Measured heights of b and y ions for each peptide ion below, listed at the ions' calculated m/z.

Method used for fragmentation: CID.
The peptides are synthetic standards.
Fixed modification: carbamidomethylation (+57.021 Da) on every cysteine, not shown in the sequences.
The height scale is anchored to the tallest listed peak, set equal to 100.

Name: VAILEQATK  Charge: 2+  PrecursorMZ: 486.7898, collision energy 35
- 147.113 ... 3 y_1
- 171.113 ... 31 b_2
- 248.160 ... 9 y_2
- 284.197 ... 34 b_3
- 319.198 ... 6 y_3
- 345.195 ... 19 y_6 2+
- 397.281 ... 25 b_4
- 401.737 ... 75 y_7 2+
- 437.256 ... 3 y_8 2+
- 447.256 ... 15 y_4
- 526.324 ... 8 b_5
- 576.299 ... 61 y_5
- 654.382 ... 4 b_6
- 689.383 ... 82 y_6
- 725.419 ... 11 b_7
- 802.467 ... 100 y_7
- 826.467 ... 10 b_8
- 873.504 ... 8 y_8

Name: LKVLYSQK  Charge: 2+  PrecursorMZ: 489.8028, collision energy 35
- 242.186 ... 24 b_2
- 341.255 ... 14 b_3
- 362.203 ... 8 y_3
- 369.213 ... 6 y_6 2+
- 433.261 ... 25 y_7 2+
- 454.339 ... 7 b_4
- 525.267 ... 19 y_4
- 617.402 ... 5 b_5
- 638.351 ... 39 y_5
- 737.419 ... 100 y_6
- 832.493 ... 4 b_7
- 865.514 ... 2 y_7

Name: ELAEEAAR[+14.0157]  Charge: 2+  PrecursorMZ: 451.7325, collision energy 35
- 189.135 ... 20 y_1
- 230.629 ... 2 y_4 2+
- 243.134 ... 10 b_2
- 260.172 ... 41 y_2
- 295.151 ... 9 y_5 2+
- 314.171 ... 4 b_3
- 330.669 ... 49 y_6 2+
- 331.209 ... 82 y_3
- 387.211 ... 4 y_7 2+
- 443.214 ... 27 b_4
- 460.251 ... 100 y_4
- 572.256 ... 3 b_5
- 589.294 ... 42 y_5
- 643.293 ... 2 b_6
- 660.331 ... 41 y_6
- 714.330 ... 2 b_7

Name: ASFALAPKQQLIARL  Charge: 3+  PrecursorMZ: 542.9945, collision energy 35
- 288.203 ... 8 y_2
- 306.145 ... 5 b_3
- 357.237 ... 2 y_6 2+
- 359.240 ... 13 y_3
- 377.182 ... 10 b_4
- 457.758 ... 2 b_9 2+
- 472.324 ... 43 y_4
- 485.314 ... 3 y_8 2+
- 490.266 ... 50 b_5
- 521.788 ... 10 b_10 2+
- 533.840 ... 24 y_9 2+
- 561.303 ... 20 b_6
- 569.359 ... 100 y_10 2+
- 578.330 ... 19 b_11 2+
- 585.408 ... 9 y_5
- 625.901 ... 53 y_11 2+
- 634.872 ... 6 b_12 2+
- 661.419 ... 20 y_12 2+
- 670.390 ... 1 b_13 2+
- 713.467 ... 4 y_6
- 734.954 ... 20 y_13 2+
- 748.441 ... 7 b_14 2+
- 778.470 ... 2 y_14 2+
- 786.451 ... 1 b_8
- 914.509 ... 2 b_9
- 1042.568 ... 2 b_10

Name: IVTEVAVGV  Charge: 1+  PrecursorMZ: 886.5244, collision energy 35
- 443.250 ... 2 b_4
- 444.282 ... 1 y_5
- 542.318 ... 9 b_5
- 613.356 ... 50 b_6
- 674.372 ... 2 y_7
- 712.424 ... 100 b_7
- 769.445 ... 44 b_8

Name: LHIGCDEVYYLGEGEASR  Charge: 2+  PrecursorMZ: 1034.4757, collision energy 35
- 333.188 ... 4 y_3
- 364.234 ... 17 b_3
- 421.256 ... 2 b_4
- 462.231 ... 2 y_4
- 519.252 ... 23 y_5
- 581.286 ... 3 b_5
- 648.295 ... 7 y_6
- 696.313 ... 24 b_6
- 705.316 ... 72 y_7
- 775.353 ... 2 b_13 2+
- 818.400 ... 50 y_8
- 825.356 ... 19 b_7
- 868.385 ... 2 b_15 2+
- 903.904 ... 5 b_16 2+
- 909.404 ... 16 y_16 2+
- 924.424 ... 54 b_8
- 977.934 ... 50 y_17 2+
- 981.464 ... 73 y_9
- 1087.488 ... 48 b_9
- 1144.527 ... 96 y_10
- 1243.595 ... 35 y_11
- 1250.551 ... 43 b_10
- 1363.635 ... 59 b_11
- 1372.638 ... 47 y_12
- 1420.657 ... 11 b_12
- 1487.665 ... 19 y_13
- 1549.699 ... 26 b_13
- 1647.696 ... 20 y_14
- 1704.717 ... 99 y_15
- 1735.763 ... 10 b_15
- 1806.800 ... 8 b_16
- 1817.801 ... 100 y_16
- 1893.832 ... 6 b_17

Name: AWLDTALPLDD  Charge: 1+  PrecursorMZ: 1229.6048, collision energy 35
- 459.209 ... 18 y_4
- 486.235 ... 2 b_4
- 572.293 ... 13 y_5
- 587.282 ... 3 b_5
- 643.330 ... 3 y_6
- 658.320 ... 18 b_6
- 771.404 ... 100 b_7
- 859.404 ... 2 y_8
- 868.456 ... 4 b_8
- 972.488 ... 6 y_9
- 981.540 ... 13 b_9
- 1096.567 ... 14 b_10
- 1158.568 ... 3 y_10

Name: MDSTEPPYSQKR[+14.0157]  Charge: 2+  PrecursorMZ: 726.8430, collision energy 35
- 247.075 ... 2 b_2
- 317.230 ... 2 y_2
- 334.107 ... 3 b_3
- 396.722 ... 5 y_6 2+
- 435.154 ... 1 b_4
- 445.288 ... 35 y_3
- 509.769 ... 3 y_8 2+
- 532.320 ... 3 y_4
- 560.293 ... 2 y_9 2+
- 564.197 ... 10 b_5
- 603.809 ... 35 y_10 2+
- 632.779 ... 1 b_11 2+
- 661.250 ... 6 b_6
- 695.383 ... 12 y_5
- 792.436 ... 8 y_6
- 889.489 ... 100 y_7
- 1018.532 ... 6 y_8
- 1206.611 ... 1 y_10

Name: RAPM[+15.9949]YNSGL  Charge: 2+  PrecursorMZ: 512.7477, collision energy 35
- 189.123 ... 37 y_2
- 228.146 ... 30 b_2
- 276.155 ... 48 y_3
- 325.198 ... 4 b_3
- 375.174 ... 19 b_6 2+
- 390.198 ... 22 y_4
- 418.690 ... 44 b_7 2+
- 447.200 ... 81 b_8 2+
- 472.234 ... 63 b_4
- 553.262 ... 26 y_5
- 635.297 ... 37 b_5
- 749.340 ... 100 b_6
- 797.350 ... 44 y_7
- 836.372 ... 93 b_7
- 893.393 ... 67 b_8

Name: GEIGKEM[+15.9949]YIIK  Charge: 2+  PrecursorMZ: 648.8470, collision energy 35
- 260.197 ... 10 y_2
- 300.155 ... 2 b_3
- 357.177 ... 3 b_4
- 373.281 ... 3 y_3
- 462.710 ... 3 b_8 2+
- 470.762 ... 5 y_7 2+
- 485.272 ... 3 b_5
- 499.273 ... 26 y_8 2+
- 519.252 ... 4 b_9 2+
- 536.344 ... 5 y_4
- 555.815 ... 100 y_9 2+
- 614.314 ... 5 b_6
- 620.336 ... 4 y_10 2+
- 683.380 ... 9 y_5
- 761.350 ... 4 b_7
- 812.422 ... 31 y_6
- 924.413 ... 9 b_8
- 940.517 ... 8 y_7
- 997.539 ... 29 y_8
- 1037.497 ... 23 b_9
- 1110.623 ... 4 y_9
- 1150.581 ... 19 b_10